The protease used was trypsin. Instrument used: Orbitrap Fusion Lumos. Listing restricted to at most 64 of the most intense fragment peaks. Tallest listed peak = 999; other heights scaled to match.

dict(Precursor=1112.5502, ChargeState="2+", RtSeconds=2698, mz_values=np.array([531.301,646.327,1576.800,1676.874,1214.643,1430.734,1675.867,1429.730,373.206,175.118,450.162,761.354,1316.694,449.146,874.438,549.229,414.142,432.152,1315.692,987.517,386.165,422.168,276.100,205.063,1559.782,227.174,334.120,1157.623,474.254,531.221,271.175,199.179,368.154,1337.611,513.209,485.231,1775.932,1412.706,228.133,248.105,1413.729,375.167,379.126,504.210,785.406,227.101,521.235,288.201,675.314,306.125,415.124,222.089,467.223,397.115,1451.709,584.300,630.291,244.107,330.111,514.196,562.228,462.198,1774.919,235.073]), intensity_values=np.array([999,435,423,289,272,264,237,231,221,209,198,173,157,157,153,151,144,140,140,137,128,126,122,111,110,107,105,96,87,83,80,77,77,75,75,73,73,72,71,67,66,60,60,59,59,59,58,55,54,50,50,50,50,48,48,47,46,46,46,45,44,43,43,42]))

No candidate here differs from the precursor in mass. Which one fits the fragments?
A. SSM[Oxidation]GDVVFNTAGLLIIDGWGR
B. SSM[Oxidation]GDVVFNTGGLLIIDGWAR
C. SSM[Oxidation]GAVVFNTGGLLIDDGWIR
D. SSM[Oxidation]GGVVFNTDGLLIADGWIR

The peptide is SSM[Oxidation]GAVVFNTGGLLIDDGWIR (C).

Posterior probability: 0.99
Labelled peaks:
y4	531.301
y5	646.327
y14	1576.800
y15 13C	1676.874
y11	1214.643
y13 13C	1430.734
y15	1675.867
y13	1429.730
y1	175.118
b5	450.162
y6	761.354
y12 13C	1316.694
y7	874.438
b6	549.229
b5-18	432.152
y12	1315.692
y8	987.517
b5-64	386.165
a5	422.168
internal M[Oxidation]GA	276.100
internal M[Oxidation]G	205.063
y14-17	1559.782
internal LL	227.174
y10	1157.623
b6-18	531.221
y2-17	271.175
internal LL-28	199.179
b6-64	485.231
y13-17	1412.706
internal GAV	228.133
internal M[Oxidation]GAV	375.167
b4	379.126
a6	521.235
y2	288.201
b7-64	584.300
b7-18	630.291
internal GW	244.107
internal SM[Oxidation]	235.073